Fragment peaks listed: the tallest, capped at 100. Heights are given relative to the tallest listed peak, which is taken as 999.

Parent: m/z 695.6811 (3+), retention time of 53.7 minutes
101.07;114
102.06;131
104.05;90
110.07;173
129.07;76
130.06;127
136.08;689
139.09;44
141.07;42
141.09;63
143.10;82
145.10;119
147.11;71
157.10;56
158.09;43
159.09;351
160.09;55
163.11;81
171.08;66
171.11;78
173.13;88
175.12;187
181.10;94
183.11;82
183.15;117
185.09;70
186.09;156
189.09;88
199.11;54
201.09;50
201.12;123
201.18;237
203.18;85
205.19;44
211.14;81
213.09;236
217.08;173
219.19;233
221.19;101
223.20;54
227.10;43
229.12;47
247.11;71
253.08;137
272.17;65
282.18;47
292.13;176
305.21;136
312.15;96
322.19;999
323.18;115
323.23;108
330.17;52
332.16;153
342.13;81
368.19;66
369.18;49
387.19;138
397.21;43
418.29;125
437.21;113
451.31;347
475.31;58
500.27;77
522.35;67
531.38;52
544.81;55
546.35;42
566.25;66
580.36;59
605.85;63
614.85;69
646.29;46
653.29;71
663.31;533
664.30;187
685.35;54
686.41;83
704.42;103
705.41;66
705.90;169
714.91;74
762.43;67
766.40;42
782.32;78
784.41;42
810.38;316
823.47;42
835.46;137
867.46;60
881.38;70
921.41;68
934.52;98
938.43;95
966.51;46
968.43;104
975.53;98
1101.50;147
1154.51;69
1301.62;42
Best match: TDLGIGQVTVYQFPEDFR, probability 99%
Modifications: none
Precursor mass error: +0.0 ppm
Share of listed intensity explained: 40%
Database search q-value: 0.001
From protein: VCBS repeat-containing protein (C7M84_000902, A0A423TV81)
Organism: Penaeus vannamei
Measured neutral mass: 2084.021 Da
Residues the ladder does not order: T1-D2, G6-Q7, T9-V10
What each peak is: 175.12: y1; 322.19: y2; 437.21: y3; 566.25: y4; 663.31: y5; 332.16: y5++; 810.38: y6; 938.43: y7; 1101.50: y8; 1301.62: y10; 217.08: b2; 330.17: b3; 387.19: b4; 500.27: b5; 685.35: b7; 784.41: b8; 158.09: y1-NH3; 646.29: y5-NH3; 921.41: y7-NH3; 312.15: b3-H2O; 369.18: b4-H2O; 867.46: b9-H2O; 189.09: a2; 342.13: int. PED; 101.07: Q immonium; 102.06: E immonium; 136.08: Y immonium

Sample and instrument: The biological material was derived from Penaeus vannamei. The sample: material: hepatopancreas; treatment: white spot syndrome virus infection; time: 12 h post infection. The digestion used trypsin. Recorded on Q Exactive HF.